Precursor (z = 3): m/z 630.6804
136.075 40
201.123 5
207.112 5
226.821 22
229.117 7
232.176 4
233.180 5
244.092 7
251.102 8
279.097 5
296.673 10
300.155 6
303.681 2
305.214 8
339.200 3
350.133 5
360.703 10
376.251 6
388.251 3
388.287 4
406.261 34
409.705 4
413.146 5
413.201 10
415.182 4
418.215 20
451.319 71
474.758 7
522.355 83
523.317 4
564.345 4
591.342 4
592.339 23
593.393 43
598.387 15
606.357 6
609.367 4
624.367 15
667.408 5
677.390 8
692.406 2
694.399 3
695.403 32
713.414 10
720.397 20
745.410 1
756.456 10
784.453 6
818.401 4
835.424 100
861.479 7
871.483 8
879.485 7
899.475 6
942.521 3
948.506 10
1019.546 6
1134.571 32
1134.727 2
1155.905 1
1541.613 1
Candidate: (+304.21)-TWQDLADYAAK(+304.21)
Confidence: 0.99
Modified residues: a TMTpro tag on the N-terminus and a TMTpro tag on K11
Calculated monoisotopic mass: 1889.0180 Da
Error: +0.7 ppm
Intensity explained: 68%
Cleavages seen: 10 of 10
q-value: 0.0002
Order not fixed by the main ion series: none
Peaks accounted for: b4 at 835.424 | y2 at 522.355 | y1 at 451.319 | y3 at 593.393 | imm(Y) at 136.075 | b1 at 406.261 | b7 at 1134.571 | b2 at 592.339 | b3 at 720.397 | y4 at 756.456 | b5 at 948.506 | whole tag at 305.214 | int(DY-CO) at 251.102 | y5 at 871.483 | int(DL) at 229.117 | int(QD) at 244.092 | int(DLA) at 300.155 | b6 at 1019.546 | int(DL-CO) at 201.123 | int(DY) at 279.097 | int(ADY) at 350.133 | b4-NH3 at 818.401 | int(DLAD) at 415.182 | a2 at 564.345 | y6 at 942.521 | a3 at 692.406

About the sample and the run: Enzyme: trypsin. The instrument used was Orbitrap Fusion Lumos.